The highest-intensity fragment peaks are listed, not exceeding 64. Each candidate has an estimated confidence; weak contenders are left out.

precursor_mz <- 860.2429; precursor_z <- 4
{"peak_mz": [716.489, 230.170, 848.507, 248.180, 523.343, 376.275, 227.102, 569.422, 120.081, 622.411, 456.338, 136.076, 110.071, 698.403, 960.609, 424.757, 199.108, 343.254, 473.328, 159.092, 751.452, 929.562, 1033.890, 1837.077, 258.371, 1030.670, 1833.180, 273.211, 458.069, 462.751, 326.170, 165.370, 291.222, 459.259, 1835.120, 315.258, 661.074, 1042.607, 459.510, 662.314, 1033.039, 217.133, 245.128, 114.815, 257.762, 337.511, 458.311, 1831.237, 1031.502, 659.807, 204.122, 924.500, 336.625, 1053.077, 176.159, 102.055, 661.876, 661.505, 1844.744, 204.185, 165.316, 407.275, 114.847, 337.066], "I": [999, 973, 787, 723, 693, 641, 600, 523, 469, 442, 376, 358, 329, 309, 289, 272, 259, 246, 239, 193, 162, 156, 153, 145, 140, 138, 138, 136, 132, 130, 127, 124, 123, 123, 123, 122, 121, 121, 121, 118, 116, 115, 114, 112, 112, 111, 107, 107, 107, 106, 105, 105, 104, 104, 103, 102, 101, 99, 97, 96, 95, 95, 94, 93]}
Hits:
#1 (+229.16)-LLLFPFLSPQK(+229.16)DPEIYTEPEVFK(+229.16): very high
Mods: a TMT 6/10/11-plex tag on the N-terminus, a TMT 6/10/11-plex tag on K11 and a TMT 6/10/11-plex tag on K23
Molecular formula: C158[13C]12H260N29[15N]3O42
Precursor mass error: -2.4 ppm
Share of listed intensity explained: 63%
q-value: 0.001
Protein: Prostacyclin synthase (Ptgis, O35074)
Location: 384-406
Observed mass: 3436.942 Da
Order taken from the database: P5-F6, L7-D12, P13-E14, I15-E18
Assigned peaks:
y1: 376.28
y2: 523.34
y3: 622.41
y4: 751.45
y5: 848.51
y5 2+: 424.76
b1: 343.25
b2: 456.34
b3: 569.42
b4: 716.49
b6: 960.61
b12 2+: 929.56
b14 2+: 1042.61
a1: 315.26
PE-CO internal: 199.11
FP-CO internal: 217.13
PE internal: 227.10
FP internal: 245.13
PEV internal: 326.17
PQK(+229.16)D internal: 698.40
PQK(+229.16)DPE internal: 924.50
immonium E: 102.06
immonium F: 120.08
immonium Y: 136.08
cleaved tag: 230.17

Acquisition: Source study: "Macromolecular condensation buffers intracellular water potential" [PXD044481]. The sample material stems from Mus musculus. Sample conditions: material: primary lung fibroblasts; tmt channels: control, hypoosmotic, hyperosmotic, low temperature, high temperature (duplicates) mixed in one run. The protease used was trypsin. Measured on Q Exactive (HCD).